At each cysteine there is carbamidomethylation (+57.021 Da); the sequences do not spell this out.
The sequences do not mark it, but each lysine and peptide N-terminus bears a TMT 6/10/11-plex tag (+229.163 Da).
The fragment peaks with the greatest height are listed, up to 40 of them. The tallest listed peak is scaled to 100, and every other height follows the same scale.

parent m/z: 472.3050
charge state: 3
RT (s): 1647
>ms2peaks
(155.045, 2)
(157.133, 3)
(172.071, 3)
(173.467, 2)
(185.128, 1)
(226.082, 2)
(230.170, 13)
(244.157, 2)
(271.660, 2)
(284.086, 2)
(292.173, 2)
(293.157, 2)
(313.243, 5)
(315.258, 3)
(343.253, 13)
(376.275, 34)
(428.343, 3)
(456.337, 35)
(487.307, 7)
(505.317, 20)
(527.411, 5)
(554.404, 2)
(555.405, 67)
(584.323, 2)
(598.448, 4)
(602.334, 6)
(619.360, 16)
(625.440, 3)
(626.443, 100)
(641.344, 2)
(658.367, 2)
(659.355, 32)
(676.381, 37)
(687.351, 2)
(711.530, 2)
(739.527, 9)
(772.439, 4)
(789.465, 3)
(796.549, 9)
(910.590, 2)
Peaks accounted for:
157.133  internal-AL-28
172.071  internal-GN
185.128  internal-AL
230.170  tag ion
244.157  y2-18(2+)
315.258  a1
343.253  b1
376.275  y1
428.343  a2
456.337  b2
487.307  y2-18
505.317  y2
527.411  a3
555.405  b3
598.448  a4
602.334  y3-17
619.360  y3
626.443  b4
658.367  y4-18
659.355  y4-17
676.381  y4
711.530  a5
739.527  b5
772.439  y5-17
789.465  y5
796.549  b6
910.590  b7
Likeliest peptide: LLVALGNEK - 0.99
Mods: only the fixed ones; Molecular formula: C59[13C]8H117N13[15N]2O17; Cleavages seen: 8 of 8; Protein match: ribonucleoside-diphosphate reductase (CTHT_0071060, G0SFJ5); Position in protein: 342-350; Organism: Chaetomium thermophilum

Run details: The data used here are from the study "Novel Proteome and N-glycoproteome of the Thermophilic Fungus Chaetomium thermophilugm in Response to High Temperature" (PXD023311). Sample from Thermochaetoides thermophila. Proteins were cut into peptides with trypsin. Fragmentation by HCD; spectra measured on Q Exactive Plus.